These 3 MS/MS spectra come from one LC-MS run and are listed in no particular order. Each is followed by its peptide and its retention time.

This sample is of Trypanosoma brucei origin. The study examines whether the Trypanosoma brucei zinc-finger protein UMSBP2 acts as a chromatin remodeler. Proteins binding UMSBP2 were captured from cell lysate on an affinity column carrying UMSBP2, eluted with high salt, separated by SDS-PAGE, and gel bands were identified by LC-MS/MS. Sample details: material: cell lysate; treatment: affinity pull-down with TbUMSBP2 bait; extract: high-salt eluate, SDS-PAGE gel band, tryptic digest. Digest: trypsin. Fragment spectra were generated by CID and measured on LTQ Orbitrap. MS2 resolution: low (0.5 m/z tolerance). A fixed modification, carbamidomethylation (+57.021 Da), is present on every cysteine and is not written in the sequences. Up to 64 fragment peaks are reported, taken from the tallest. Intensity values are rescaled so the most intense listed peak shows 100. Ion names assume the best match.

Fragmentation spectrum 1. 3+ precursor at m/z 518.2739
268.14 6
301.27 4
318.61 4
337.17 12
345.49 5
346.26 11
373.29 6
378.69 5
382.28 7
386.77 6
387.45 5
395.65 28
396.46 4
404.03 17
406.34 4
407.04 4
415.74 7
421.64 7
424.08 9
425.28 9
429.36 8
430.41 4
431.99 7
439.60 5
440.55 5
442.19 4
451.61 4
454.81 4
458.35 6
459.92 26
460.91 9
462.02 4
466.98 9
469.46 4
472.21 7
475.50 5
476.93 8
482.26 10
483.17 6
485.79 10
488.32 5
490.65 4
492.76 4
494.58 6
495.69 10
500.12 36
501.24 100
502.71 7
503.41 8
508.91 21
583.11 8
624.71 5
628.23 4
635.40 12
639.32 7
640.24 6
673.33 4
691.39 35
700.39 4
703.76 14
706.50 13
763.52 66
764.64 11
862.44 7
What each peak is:
763.52,y7
691.39,b6
395.65,b7(2+)
459.92,b9(2+)
706.50,y6
635.40,y5
764.64,y7+i
495.69,y9(2+)
583.11,b11(2+)
431.99,y8(2+)
862.44,y8
382.28,y7(2+)
488.32,y4
673.33,b6-18
Rank 1: QYSPSQVGAFVLEK 99%
Recorded at 33.0 min

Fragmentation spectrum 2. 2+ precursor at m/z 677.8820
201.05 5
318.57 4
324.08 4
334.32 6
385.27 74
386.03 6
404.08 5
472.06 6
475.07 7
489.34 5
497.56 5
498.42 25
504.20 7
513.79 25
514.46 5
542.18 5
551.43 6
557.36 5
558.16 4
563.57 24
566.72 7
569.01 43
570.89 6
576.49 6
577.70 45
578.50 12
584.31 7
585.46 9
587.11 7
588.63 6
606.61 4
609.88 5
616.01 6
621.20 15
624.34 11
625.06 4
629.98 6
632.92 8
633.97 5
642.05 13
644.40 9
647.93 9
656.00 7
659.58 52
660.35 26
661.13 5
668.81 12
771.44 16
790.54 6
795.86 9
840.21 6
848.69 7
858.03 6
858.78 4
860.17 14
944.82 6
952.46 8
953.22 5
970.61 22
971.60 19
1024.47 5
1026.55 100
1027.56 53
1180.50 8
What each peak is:
1026.55,y9
385.27,y3
1027.56,y9+i
577.70,y10(2+)
569.01,y10-18(2+)
498.42,y4
513.79,y9(2+)
970.61,b9
771.44,y6
668.81,p-18(2+)
1180.50,b11
952.46,b9-18
584.31,b6
201.05,b2
Rank 1: SLQPASCILPIR 99%
Recorded at 32.6 min

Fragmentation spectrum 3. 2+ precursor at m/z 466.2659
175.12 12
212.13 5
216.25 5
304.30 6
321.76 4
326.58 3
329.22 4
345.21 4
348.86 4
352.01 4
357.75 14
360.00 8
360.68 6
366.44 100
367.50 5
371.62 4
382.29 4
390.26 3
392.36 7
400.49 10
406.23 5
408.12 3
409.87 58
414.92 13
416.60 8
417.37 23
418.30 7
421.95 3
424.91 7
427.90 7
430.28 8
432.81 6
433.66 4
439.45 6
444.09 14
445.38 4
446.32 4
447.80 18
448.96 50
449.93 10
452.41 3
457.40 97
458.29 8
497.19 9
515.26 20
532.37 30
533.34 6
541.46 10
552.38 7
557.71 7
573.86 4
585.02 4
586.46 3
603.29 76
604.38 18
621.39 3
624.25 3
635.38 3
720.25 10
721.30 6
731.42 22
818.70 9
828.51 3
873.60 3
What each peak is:
366.44,y6(2+)
457.40,p-18(2+)
603.29,y5
409.87,y7(2+)
532.37,y4
417.37,y3
731.42,y6
515.26,b5
604.38,y5+i
175.12,y1
400.49,b4
818.70,y7
497.19,b5-18
418.30,y3+i
304.30,y2
533.34,y4+i
329.22,b3
382.29,b4-18
Rank 1: LSKADIER 99%
Recorded at 16.3 min